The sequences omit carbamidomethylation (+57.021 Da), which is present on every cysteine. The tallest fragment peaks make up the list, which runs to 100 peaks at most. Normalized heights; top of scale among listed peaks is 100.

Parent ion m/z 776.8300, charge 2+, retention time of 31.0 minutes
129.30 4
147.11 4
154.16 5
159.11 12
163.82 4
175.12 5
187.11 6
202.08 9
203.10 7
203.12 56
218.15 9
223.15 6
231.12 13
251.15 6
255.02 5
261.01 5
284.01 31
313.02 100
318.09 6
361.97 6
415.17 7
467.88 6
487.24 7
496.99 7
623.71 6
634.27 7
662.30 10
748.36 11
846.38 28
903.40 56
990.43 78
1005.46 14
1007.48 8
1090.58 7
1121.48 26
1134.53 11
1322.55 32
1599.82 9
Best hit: MVSNMSGPSGEEEAK - 99%
Modifications: none
Formula: C61H101N17O26S2
Observed mass: 1551.645 Da
Residues whose order the peaks leave open: M1-V2, S3-N4, P8-S9, G10-E13
Peaks accounted for: y1 (147.11), int. VS-CO (159.11), int. VS (187.11), int. SN (202.08), a2 (203.12), y2 (218.15), b2 (231.12), y6 (662.30), y8 (846.38), y9 (903.40), y10 (990.43), y11 (1121.48), y13 (1322.55)

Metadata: Sample organism: Homo sapiens. The proteins were cleaved with trypsin. The data were collected using HCD fragmentation.